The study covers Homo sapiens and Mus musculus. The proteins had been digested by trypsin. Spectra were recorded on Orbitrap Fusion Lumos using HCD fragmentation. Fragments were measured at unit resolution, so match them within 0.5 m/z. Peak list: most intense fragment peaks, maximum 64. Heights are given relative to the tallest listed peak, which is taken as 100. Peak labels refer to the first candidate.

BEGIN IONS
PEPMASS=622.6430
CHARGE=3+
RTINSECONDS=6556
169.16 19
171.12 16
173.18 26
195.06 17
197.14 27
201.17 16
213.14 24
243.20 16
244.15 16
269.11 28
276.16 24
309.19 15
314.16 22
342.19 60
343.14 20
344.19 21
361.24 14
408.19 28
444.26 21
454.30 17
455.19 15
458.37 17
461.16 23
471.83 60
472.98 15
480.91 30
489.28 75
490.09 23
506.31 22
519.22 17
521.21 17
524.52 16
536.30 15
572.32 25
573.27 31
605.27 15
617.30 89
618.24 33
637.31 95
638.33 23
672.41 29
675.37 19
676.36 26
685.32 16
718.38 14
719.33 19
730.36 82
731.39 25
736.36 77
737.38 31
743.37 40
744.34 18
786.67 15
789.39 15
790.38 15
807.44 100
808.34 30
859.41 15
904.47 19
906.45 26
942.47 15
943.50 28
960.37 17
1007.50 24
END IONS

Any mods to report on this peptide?
Yes, the peptide carries N-ethylmaleimide on C1 and oxidation on M13.

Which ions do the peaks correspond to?
y3+ +M[+15.9949]NK 408.19, y4+ +Q 536.30, y5+ +T 637.31, y6+ +V 736.36, y7+ +A 807.44, y8+ +V 906.45, y9+ +T 1007.50, b2+ +C[+125.0477]L 342.19, b3+ +F 489.28, b4+ +Q 617.30, b5+ +L 730.36, b6+ +E 859.41, b7+ +T 960.37, b7++ 480.91, y4-NH3+ 519.22, y6-H2O+ 718.38, y6-NH3+ 719.33, b7-H2O+ 942.47, b7-H2O++ 471.83, a1+ 201.17, a2+ 314.16, a3+ 461.16, b3+ isotope 490.09, b4+ isotope 618.24, y5+ isotope 638.33, b5+ isotope 731.39, y6+ isotope 737.38, y7+ isotope 808.34

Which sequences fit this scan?
C[+125.0477]LFQLETVAVTQM[+15.9949]NK, probability 99%